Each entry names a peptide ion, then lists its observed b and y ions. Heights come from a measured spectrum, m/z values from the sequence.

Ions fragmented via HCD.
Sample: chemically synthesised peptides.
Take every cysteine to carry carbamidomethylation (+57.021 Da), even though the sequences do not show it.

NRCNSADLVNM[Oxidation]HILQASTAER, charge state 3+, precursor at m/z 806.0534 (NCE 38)
175.12   375 [y1]
271.15   44 [b2]
304.16   27 [y2]
316.63   35 [b5^2]
375.20   55 [y3]
409.66   104 [b7^2]
431.18   22 [b3]
466.21   117 [b8^2]
476.25   39 [y4]
515.74   27 [b9^2]
545.22   27 [b4]
563.28   140 [y5]
632.26   29 [b5]
634.32   238 [y6]
703.29   80 [b6]
714.81   27 [b12^2]
762.37   341 [y7]
818.32   984 [b7]
875.46   999 [y8]
931.41   418 [b8]
988.54   461 [y9]
1030.47   207 [b9]
1073.50   35 [y19^2]
1125.60   143 [y10]
1144.52   213 [b10]
1291.55   85 [b11]

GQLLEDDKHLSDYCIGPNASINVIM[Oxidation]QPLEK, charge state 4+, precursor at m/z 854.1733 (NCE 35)
147.11   232 [y1]
186.09   908 [b2]
276.16   143 [y2]
299.17   680 [b3]
389.24   37 [y3]
412.26   86 [b4]
437.74   67 [y7^2]
451.22   31 [b12^3]
486.29   999 [y4]
541.30   53 [b5]
614.35   163 [y5]
656.33   63 [b6]
676.33   111 [b12^2]
709.67   94 [b19^3]
757.86   100 [b13^2]
761.39   534 [y6]
837.88   218 [b14^2]
847.41   57 [b23^3]
874.47   674 [y7]
894.42   160 [b15^2]
922.93   248 [b16^2]
973.54   178 [y8]
1063.99   75 [b19^2]
1087.58   347 [y9]
1149.59   112 [b10]
1287.70   73 [y11]
1351.65   77 [b12]
1787.83   60 [b15]

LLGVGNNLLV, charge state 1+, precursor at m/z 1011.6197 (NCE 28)
227.18   83 [b2]
231.17   18 [y2]
284.20   132 [b3]
344.25   7 [y3]
383.27   116 [b4]
440.29   50 [b5]
554.33   165 [b6]
572.34   36 [y5]
629.36   71 [y6]
668.37   670 [b7]
728.43   95 [y7]
781.46   999 [b8]
785.45   362 [y8]
894.54   322 [b9]
898.54   55 [y9]

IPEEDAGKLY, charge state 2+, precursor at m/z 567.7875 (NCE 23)
182.08   52 [y1]
211.14   48 [b2]
295.17   96 [y2]
340.19   24 [b3]
420.71   89 [b8^2]
423.26   7 [y3]
462.72   13 [y8^2]
469.23   20 [b4]
477.25   178 [b9^2]
480.28   21 [y4]
511.25   999 [y9^2]
551.32   42 [y5]
584.26   38 [b5]
655.29   19 [b6]
666.35   34 [y6]
712.31   23 [b7]
795.39   51 [y7]
840.41   164 [b8]
924.43   116 [y8]
953.49   40 [b9]
1021.48   129 [y9]

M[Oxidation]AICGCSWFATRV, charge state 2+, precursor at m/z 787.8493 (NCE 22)
219.08   381 [b2]
274.19   189 [y2]
332.16   801 [b3]
375.24   224 [y3]
446.27   319 [y4]
492.19   219 [b4]
593.34   281 [y5]
622.27   135 [y10^2]
678.81   291 [y11^2]
709.25   54 [b6]
729.31   450 [b12^2]
982.36   107 [b8]
1026.48   185 [y8]
1083.50   430 [y9]
1129.43   141 [b9]
1243.53   999 [y10]

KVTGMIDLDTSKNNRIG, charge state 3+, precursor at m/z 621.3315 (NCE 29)
228.17   95 [b2]
329.22   26 [b3]
345.22   12 [y3]
351.21   34 [y6^2]
394.72   55 [y7^2]
445.25   197 [y8^2]
459.27   40 [y4]
502.76   39 [y9^2]
517.28   30 [b5]
537.78   17 [b10^2]
559.30   188 [y10^2]
573.31   196 [y5]
616.82   85 [y11^2]
630.36   32 [b6]
673.36   125 [y12^2]
701.41   84 [y6]
738.88   65 [y13^2]
745.39   99 [b7]
759.39   249 [b14^2]
767.39   238 [y14^2]
788.44   115 [y7]
817.91   999 [y15^2]
867.45   320 [y16^2]
889.48   101 [y8]
973.50   63 [b9]
1004.51   116 [y9]
1074.55   14 [b10]
1117.60   47 [y10]
1232.62   78 [y11]
1345.71   19 [y12]

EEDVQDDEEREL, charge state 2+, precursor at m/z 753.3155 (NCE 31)
132.10   21 [y1]
259.09   122 [b2]
261.14   10 [y2]
374.12   300 [b3]
417.25   157 [y3]
473.19   55 [b4]
517.23   32 [y8^2]
546.29   199 [y4]
566.76   9 [y9^2]
601.25   10 [b5]
675.33   258 [y5]
716.27   7 [b6]
790.36   395 [y6]
831.30   7 [b7]
905.38   902 [y7]
1033.44   999 [y8]
1132.51   210 [y9]
1245.49   17 [b10]
1247.54   320 [y10]
1374.53   7 [b11]
1376.58   10 [y11]

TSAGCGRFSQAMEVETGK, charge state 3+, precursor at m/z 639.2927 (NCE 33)
147.11   128 [y1]
189.09   342 [b2]
204.13   244 [y2]
305.18   455 [y3]
317.15   16 [b4]
434.22   200 [y4]
662.34   231 [y6]
720.35   208 [y13^2]
793.38   236 [y7]
800.37   160 [y14^2]
828.88   606 [y15^2]
837.37   22 [b8]
864.40   999 [y16^2]
864.41   999 [y8]
907.91   193 [y17^2]
992.47   68 [y9]
1052.46   20 [b10]
1123.49   18 [b11]

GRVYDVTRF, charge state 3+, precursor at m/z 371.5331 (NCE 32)
166.09   74 [y1]
214.13   406 [b2]
313.20   276 [b3]
322.19   186 [y2]
423.24   999 [y3]
476.26   184 [b4]
522.30   290 [y4]
591.29   859 [b5]
637.33   200 [y5]

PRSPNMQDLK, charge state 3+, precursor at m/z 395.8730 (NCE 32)
147.11   999 [y1]
171.10   85 [b3^2]
254.16   340 [b2]
260.20   763 [y2]
276.65   210 [b5^2]
341.19   406 [b3]
342.17   102 [b6^2]
375.22   321 [y3]
503.28   193 [y4]
544.78   80 [y9^2]
552.29   872 [b5]
634.32   181 [y5]
683.33   137 [b6]
748.37   56 [y6]